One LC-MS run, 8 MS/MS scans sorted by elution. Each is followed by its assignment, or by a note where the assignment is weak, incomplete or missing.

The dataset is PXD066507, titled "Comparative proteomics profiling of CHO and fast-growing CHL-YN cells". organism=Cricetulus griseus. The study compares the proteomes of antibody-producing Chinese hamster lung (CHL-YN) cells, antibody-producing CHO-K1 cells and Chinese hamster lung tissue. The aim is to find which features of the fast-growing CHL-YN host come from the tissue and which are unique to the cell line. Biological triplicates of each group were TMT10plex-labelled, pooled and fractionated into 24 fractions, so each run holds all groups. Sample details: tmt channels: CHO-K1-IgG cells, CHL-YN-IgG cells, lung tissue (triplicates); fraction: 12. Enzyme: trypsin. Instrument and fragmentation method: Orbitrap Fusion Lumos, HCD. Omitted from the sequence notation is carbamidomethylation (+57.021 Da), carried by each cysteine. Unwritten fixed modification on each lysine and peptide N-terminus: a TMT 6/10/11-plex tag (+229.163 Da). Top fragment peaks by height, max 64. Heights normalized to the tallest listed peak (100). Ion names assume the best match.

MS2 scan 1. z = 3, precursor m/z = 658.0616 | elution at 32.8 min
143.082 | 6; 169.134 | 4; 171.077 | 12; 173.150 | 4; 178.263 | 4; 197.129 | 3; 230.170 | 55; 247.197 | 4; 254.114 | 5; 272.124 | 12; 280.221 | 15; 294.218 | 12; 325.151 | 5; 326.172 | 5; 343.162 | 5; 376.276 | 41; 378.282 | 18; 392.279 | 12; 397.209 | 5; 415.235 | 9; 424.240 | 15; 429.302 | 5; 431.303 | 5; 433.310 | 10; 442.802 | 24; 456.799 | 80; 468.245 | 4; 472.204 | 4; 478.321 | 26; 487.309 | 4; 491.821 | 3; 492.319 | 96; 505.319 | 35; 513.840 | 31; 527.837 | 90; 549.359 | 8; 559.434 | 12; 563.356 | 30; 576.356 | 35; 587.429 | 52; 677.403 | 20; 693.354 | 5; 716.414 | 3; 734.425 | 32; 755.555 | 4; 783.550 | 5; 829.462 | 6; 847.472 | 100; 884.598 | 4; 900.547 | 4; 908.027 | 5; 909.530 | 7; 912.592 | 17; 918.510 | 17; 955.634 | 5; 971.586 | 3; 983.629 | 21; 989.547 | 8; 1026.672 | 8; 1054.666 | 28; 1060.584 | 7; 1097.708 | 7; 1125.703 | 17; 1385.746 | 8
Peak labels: [(143.082, "internal-AA"), (169.134, "internal-PV-CO"), (171.077, "internal-P[Oxidation]G"), (197.129, "internal-PV"), (230.170, "intact tag"), (254.114, "internal-EAA-H2O"), (272.124, "internal-EAA"), (294.218, "b1^2+"), (326.172, "internal-PVE"), (343.162, "internal-EAAA"), (376.276, "y1"), (392.279, "b3^2+"), (397.209, "internal-PVEA"), (415.235, "y6-H2O^2+"), (424.240, "y6^2+"), (456.799, "b4^2+"), (468.245, "internal-PVEAA"), (472.204, "internal-P[Oxidation]GTAE"), (487.309, "y2-H2O"), (492.319, "b5^2+"), (505.319, "y2"), (527.837, "b6^2+"), (559.434, "a1"), (563.356, "b7^2+"), (576.356, "y3"), (587.429, "b1"), (677.403, "y4"), (716.414, "y5-H2O"), (734.425, "y5"), (755.555, "a3"), (783.550, "b3"), (829.462, "y6-H2O"), (847.472, "y6"), (884.598, "a4"), (912.592, "b4"), (918.510, "y7"), (955.634, "a5"), (983.629, "b5"), (989.547, "y8"), (1026.672, "a6"), (1054.666, "b6"), (1060.584, "y9"), (1097.708, "a7"), (1125.703, "b7"), (1385.746, "y12")]
First choice: KPVEAAAP[Oxidation]GTAEK [fair]
Neutral mass: 1971.163 Da

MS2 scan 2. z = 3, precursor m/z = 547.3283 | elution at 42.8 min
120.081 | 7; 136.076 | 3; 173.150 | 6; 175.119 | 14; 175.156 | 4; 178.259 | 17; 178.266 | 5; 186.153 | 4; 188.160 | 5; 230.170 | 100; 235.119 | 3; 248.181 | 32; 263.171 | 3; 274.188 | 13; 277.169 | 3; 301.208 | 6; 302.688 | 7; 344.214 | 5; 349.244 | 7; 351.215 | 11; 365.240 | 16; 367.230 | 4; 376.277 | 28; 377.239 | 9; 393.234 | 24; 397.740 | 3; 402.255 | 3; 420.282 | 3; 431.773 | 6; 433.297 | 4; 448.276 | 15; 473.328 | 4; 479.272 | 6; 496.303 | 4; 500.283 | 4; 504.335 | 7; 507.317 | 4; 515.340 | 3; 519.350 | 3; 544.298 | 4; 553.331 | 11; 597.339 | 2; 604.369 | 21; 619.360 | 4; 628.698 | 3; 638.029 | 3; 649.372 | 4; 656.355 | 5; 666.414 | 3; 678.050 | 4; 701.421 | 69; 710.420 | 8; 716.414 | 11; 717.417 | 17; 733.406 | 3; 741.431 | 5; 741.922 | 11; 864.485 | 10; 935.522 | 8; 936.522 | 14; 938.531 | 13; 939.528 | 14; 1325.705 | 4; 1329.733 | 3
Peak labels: [(230.170, "intact tag"), (277.169, "b3^2+"), (376.277, "y1"), (397.740, "b5^2+"), (504.335, "y3"), (553.331, "b3"), (619.360, "y4"), (666.414, "b4"), (733.406, "y5")]
First choice: VSHLQLNN[Deamidated]GAK [speculative]; or YSFRRLDPK [speculative]
Neutral mass: 1638.963 Da

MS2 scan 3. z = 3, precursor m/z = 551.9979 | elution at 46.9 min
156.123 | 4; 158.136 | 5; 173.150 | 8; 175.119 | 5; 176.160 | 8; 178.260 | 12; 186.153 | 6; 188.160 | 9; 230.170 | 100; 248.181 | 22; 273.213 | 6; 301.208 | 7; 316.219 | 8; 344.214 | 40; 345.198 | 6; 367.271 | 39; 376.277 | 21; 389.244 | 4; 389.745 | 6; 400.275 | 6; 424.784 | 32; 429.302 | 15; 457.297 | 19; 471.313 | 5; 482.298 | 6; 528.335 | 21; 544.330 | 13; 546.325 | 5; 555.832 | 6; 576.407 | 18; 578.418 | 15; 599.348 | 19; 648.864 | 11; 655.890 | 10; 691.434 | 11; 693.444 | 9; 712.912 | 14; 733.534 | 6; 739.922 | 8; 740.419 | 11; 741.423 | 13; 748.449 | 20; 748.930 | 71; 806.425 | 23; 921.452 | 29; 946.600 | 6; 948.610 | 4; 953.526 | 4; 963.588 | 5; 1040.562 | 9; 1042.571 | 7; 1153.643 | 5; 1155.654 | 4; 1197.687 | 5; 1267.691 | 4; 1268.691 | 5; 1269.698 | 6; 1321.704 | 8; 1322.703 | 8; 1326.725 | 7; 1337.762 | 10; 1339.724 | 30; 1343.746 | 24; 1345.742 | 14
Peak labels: [(230.170, "intact tag"), (316.219, "a1"), (344.214, "b1"), (367.271, "y2^2+"), (376.277, "y1"), (424.784, "y3^2+"), (429.302, "a2"), (457.297, "b2"), (482.298, "y4^2+"), (544.330, "b3"), (546.325, "precursor-NH3^3+"), (555.832, "y5^2+"), (599.348, "y6^2+"), (655.890, "y7^2+"), (733.534, "y2"), (806.425, "b5"), (921.452, "b6"), (963.588, "y4"), (1197.687, "y6")]
First choice: NISFN[Deamidated]DKK [firm]
Elemental formula: C66[13C]12H127N14[15N]3O21 | Intensity explained: 45% | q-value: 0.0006 | Neutral mass: 1652.972 Da

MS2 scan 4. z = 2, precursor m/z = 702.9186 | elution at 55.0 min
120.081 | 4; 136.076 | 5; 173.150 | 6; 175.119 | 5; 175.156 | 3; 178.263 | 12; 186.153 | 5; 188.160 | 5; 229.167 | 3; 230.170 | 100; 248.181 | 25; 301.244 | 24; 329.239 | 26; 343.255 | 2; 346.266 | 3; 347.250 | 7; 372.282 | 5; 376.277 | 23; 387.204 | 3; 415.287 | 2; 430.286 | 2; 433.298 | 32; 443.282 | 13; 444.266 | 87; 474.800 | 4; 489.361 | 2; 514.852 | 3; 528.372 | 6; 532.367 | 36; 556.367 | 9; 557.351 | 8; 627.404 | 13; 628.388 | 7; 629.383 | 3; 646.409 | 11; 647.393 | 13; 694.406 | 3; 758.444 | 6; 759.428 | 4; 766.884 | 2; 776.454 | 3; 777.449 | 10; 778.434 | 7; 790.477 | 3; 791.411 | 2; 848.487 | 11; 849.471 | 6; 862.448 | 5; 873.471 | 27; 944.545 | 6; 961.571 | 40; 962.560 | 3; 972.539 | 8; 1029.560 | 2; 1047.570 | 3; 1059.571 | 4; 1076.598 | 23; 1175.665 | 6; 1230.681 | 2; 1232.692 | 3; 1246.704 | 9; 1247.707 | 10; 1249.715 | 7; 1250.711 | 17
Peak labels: [(230.170, "intact tag"), (301.244, "a1"), (329.239, "b1"), (376.277, "y1"), (415.287, "a2"), (433.298, "y2"), (443.282, "b2"), (528.372, "a3"), (532.367, "y3"), (556.367, "b3"), (627.404, "b4"), (629.383, "y4-H2O"), (647.393, "y4"), (694.406, "precursor-NH3^2+"), (758.444, "b5"), (778.434, "y5"), (849.471, "y6"), (873.471, "b6"), (944.545, "a7"), (962.560, "y7"), (972.539, "b7"), (1029.560, "b8"), (1059.571, "y8-NH3"), (1076.598, "y8")]
First choice: VNLAMN[Deamidated]VGK [good]
Elemental formula: C56[13C]8H111N13[15N]2O17S | Intensity explained: 53% | Neutral mass: 1403.823 Da

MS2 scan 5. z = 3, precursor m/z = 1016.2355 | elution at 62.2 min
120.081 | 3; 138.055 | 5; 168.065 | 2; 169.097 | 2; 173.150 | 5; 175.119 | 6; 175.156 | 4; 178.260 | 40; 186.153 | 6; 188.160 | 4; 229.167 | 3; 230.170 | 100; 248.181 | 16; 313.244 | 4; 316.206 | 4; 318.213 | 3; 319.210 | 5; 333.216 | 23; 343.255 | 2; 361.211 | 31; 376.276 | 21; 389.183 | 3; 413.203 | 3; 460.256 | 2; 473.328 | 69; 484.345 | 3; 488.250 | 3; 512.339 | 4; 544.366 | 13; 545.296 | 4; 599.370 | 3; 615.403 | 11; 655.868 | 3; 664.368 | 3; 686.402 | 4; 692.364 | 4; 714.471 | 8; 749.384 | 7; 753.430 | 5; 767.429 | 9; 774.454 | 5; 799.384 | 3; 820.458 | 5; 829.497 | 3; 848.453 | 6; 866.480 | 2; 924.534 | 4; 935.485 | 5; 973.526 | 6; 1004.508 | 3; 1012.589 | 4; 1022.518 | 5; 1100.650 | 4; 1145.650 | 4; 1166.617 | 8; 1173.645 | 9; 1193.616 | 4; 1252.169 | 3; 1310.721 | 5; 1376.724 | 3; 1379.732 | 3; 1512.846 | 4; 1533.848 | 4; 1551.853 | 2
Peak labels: [(120.081, "F immonium"), (169.097, "internal-AP"), (230.170, "intact tag"), (333.216, "a1"), (361.211, "b1"), (376.276, "y1"), (389.183, "internal-PSFG"), (413.203, "internal-PTVD"), (473.328, "y2"), (488.250, "internal-PSFGV"), (512.339, "internal-PGK"), (544.366, "y3"), (545.296, "b3"), (599.370, "internal-SPGK"), (615.403, "y4"), (664.368, "a4"), (692.364, "b4"), (714.471, "y5"), (749.384, "b5"), (767.429, "b11^2+"), (820.458, "a6"), (829.497, "y6"), (848.453, "b6"), (866.480, "b13^2+"), (935.485, "b7"), (973.526, "b15^2+"), (1004.508, "b8-H2O"), (1012.589, "y16^2+"), (1022.518, "b8"), (1100.650, "y9"), (1166.617, "b19^2+"), (1512.846, "y13"), (1533.848, "b11")]
First choice: MPSFGVSSPGKPTVDASLDVAAPK selected as M+1 [firm]
Elemental formula: C128[13C]12H228N29[15N]3O40S | Intensity explained: 69% | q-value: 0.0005 | Protein's organism: Cricetulus griseus | Neutral mass: 3045.685 Da (M+1 peak)

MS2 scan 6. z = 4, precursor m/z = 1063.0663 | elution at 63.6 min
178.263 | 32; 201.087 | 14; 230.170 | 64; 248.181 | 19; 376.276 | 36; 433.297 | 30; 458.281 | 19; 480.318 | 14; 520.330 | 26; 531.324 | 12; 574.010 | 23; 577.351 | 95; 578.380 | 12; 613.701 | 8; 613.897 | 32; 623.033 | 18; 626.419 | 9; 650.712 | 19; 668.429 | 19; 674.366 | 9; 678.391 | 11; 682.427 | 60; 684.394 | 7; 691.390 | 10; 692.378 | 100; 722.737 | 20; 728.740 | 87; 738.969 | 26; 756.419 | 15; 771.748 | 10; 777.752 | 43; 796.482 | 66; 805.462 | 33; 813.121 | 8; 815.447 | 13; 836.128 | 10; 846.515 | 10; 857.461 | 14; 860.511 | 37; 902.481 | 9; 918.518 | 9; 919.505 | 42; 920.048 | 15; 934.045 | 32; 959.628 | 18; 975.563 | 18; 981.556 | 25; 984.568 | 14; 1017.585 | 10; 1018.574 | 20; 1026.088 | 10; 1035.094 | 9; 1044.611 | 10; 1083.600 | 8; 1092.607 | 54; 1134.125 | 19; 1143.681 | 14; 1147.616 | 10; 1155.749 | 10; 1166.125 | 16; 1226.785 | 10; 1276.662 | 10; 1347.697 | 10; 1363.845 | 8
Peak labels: [(201.087, "internal-AE"), (230.170, "intact tag"), (376.276, "y1"), (433.297, "y2"), (480.318, "b5^2+"), (520.330, "y3"), (531.324, "b11^3+"), (574.010, "b12^3+"), (577.351, "y4"), (578.380, "b7^2+"), (613.897, "b8^2+"), (623.033, "b13^3+"), (674.366, "y5-H2O"), (682.427, "b9^2+"), (692.378, "y5"), (728.740, "b16^3+"), (738.969, "b10^2+"), (777.752, "b17^3+"), (796.482, "b11^2+"), (805.462, "y6"), (815.447, "b18^3+"), (860.511, "b12^2+"), (902.481, "y7-NH3"), (919.505, "y7"), (934.045, "b13^2+"), (959.628, "b5"), (975.563, "b14-H2O^2+"), (984.568, "b14^2+"), (1018.574, "y8"), (1026.088, "b15-H2O^2+"), (1035.094, "b15^2+"), (1083.600, "b16-H2O^2+"), (1092.607, "b16^2+"), (1147.616, "y9"), (1155.749, "b7"), (1166.125, "b17^2+"), (1226.785, "b8"), (1276.662, "y10"), (1347.697, "y11"), (1363.845, "b9")]
First choice: TIGTKPVAHIDQFTTDM[Oxidation]LGSAELAEEVNLN[Deamidated]GSGK selected as M+1 [good]
Elemental formula: C176[13C]12H306N43[15N]3O62S | Intensity explained: 77% | Neutral mass: 4248.236 Da (M+1 peak)

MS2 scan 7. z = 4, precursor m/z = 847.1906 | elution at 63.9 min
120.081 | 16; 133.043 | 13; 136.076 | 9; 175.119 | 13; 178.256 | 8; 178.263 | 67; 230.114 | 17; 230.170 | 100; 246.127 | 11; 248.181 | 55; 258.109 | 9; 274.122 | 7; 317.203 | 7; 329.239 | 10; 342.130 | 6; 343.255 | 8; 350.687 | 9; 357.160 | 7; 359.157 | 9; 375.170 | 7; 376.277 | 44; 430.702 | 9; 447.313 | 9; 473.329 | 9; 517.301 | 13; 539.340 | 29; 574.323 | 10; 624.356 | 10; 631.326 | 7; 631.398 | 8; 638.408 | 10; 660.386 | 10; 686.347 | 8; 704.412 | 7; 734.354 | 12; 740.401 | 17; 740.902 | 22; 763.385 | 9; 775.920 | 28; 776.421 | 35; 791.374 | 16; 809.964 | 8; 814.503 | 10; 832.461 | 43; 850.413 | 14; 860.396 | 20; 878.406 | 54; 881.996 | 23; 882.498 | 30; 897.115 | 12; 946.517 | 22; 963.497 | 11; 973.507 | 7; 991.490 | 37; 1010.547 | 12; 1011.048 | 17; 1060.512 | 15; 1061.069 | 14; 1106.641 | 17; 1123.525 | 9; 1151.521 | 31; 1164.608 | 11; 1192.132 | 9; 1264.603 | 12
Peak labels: [(133.043, "C(cam) immonium"), (136.076, "Y immonium"), (230.114, "internal-TQ"), (230.170, "intact tag"), (246.127, "internal-IC-CO"), (258.109, "internal-QE"), (274.122, "internal-IC"), (329.239, "b1"), (357.160, "internal-CIT-H2O"), (359.157, "internal-TQE"), (375.170, "internal-CIT"), (376.277, "y1"), (517.301, "b3"), (539.340, "y2"), (574.323, "b4"), (638.408, "y3"), (660.386, "y10^2+"), (734.354, "b5"), (740.401, "y11^2+"), (740.902, "y11^2+ iso1"), (763.385, "a6"), (775.920, "y12^2+"), (776.421, "y12^2+ iso1"), (791.374, "b6"), (832.461, "y13^2+"), (850.413, "a7"), (860.396, "b7-H2O"), (878.406, "b7"), (881.996, "y14^2+"), (882.498, "y14^2+ iso1"), (946.517, "y15^2+"), (963.497, "a8"), (991.490, "b8"), (1010.547, "y16^2+"), (1011.048, "y16^2+ iso1"), (1061.069, "y17^2+"), (1106.641, "y8"), (1123.525, "a9"), (1151.521, "b9"), (1264.603, "b10")]
First choice: VGMGCGSICITQEVLACGRPQATAVYK selected as M+1 [firm]
Elemental formula: C138[13C]8H244N38[15N]2O43S4 | Intensity explained: 72% | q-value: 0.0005 | Protein's organism: Cricetulus griseus | Neutral mass: 3384.733 Da (M+1 peak)

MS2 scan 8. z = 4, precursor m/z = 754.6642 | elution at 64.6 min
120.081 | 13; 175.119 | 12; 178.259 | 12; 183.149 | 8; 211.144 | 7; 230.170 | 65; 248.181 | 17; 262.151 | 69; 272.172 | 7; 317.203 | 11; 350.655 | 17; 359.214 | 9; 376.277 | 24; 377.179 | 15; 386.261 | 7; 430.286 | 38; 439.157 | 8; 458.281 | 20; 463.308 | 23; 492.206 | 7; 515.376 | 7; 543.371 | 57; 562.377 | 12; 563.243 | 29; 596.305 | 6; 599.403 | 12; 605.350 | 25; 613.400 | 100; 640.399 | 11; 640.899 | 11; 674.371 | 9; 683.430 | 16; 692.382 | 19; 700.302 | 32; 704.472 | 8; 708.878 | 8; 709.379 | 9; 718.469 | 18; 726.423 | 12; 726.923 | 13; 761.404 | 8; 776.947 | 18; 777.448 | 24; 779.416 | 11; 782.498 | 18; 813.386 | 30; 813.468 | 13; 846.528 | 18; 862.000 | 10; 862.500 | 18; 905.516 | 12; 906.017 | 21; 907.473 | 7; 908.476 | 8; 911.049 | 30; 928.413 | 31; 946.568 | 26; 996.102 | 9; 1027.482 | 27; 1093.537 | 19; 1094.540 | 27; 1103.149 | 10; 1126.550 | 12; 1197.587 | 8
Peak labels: [(120.081, "F immonium"), (230.170, "intact tag"), (359.214, "b1"), (376.277, "y1"), (430.286, "a2"), (458.281, "b2"), (463.308, "y2"), (562.377, "y3"), (605.350, "b3"), (674.371, "b4-H2O"), (692.382, "b4"), (761.404, "b5-H2O"), (779.416, "b5"), (907.473, "b6"), (908.476, "b6 iso1"), (1093.537, "b8"), (1094.540, "b8 iso1")]
First choice: EVFSSQADLSGITGDKDLMVSK selected as M+1 [good]
Elemental formula: C123[13C]12H223N28[15N]3O43S | Intensity explained: 28% | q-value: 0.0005 | Neutral mass: 3014.628 Da (M+1 peak)